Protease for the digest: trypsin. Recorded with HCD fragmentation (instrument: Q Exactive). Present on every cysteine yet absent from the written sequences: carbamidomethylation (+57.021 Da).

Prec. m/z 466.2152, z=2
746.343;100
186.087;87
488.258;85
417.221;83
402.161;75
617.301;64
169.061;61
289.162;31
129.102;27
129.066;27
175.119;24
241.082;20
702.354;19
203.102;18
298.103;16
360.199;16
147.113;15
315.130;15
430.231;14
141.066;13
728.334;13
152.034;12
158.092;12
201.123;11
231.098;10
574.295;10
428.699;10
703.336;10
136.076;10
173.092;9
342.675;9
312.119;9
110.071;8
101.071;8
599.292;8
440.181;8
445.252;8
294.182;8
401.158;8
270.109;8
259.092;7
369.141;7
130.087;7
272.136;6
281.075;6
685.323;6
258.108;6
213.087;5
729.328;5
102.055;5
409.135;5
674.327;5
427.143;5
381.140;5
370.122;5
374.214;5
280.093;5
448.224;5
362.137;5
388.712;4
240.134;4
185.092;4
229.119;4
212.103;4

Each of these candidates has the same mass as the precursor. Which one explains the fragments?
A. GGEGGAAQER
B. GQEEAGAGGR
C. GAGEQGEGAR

B, sequence GQEEAGAGGR. Looking at matched b and y ions, we get 2 for A, 9 for B and 6 for C.

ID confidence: confident, 99%
Interpreted peaks:
175.119,y1
289.162,y3
360.199,y4
417.221,y5
488.258,y6
617.301,y7
746.343,y8
186.087,b2
315.130,b3
272.136,y3-NH3
599.292,y7-H2O
728.334,y8-H2O
428.699,y9-H2O 2+
169.061,b2-NH3
298.103,b3-NH3
427.143,b4-NH3
158.092,a2
129.066,int AG
241.082,int EE-H2O
258.108,int QE
259.092,int EE
101.071,imm Q
102.055,imm E
Further peaks fit a co-eluting peptide: TEQEAAQR, charge 2, m/z 466.73; its peaks: b2 231.098, y3 374.214, y4 445.252, y5 574.295, y6 702.354